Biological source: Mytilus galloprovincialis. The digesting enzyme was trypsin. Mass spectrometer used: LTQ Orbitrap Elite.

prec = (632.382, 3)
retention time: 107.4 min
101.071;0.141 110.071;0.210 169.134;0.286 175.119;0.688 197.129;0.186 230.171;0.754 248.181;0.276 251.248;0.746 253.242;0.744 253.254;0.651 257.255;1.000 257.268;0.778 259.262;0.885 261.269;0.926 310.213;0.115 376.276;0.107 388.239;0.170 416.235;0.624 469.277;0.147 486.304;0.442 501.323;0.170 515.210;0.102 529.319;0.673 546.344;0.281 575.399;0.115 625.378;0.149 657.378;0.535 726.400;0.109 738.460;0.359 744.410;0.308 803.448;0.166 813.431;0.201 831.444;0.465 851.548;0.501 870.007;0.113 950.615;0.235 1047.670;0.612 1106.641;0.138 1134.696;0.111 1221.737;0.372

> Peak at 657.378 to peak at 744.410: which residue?
The step is 87.032; serine (S) has residue mass 87.032 and matches it.

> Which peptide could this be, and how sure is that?
[TMT6plex]-GELQSSPVLIRPTLR
Posterior probability: 0.99

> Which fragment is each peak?
* 175.119 = y1+
* 486.304 = y4+
* 416.235 = b2+
* 529.319 = b3+
* 657.378 = b4+
* 744.410 = b5+
* 831.444 = b6+
* 469.277 = y4-NH3+
* 625.378 = y5-NH3+
* 738.460 = y6-NH3+
* 851.548 = y7-NH3+
* 950.615 = y8-NH3+
* 1047.670 = y9-NH3+
* 1134.696 = y10-NH3+
* 1221.737 = y11-NH3+
* 726.400 = b5-H2O+
* 813.431 = b6-H2O+
* 388.239 = a2+
* 501.323 = a3+
* 803.448 = a6+
* 169.134 = internal-PV-CO
* 197.129 = internal-PV
* 310.213 = internal-PVL
* 101.071 = imm(Q)
* 230.171 = tag ion

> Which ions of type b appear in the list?
b2, b3, b4, b5 and b6.

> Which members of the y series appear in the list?
y1 and y4.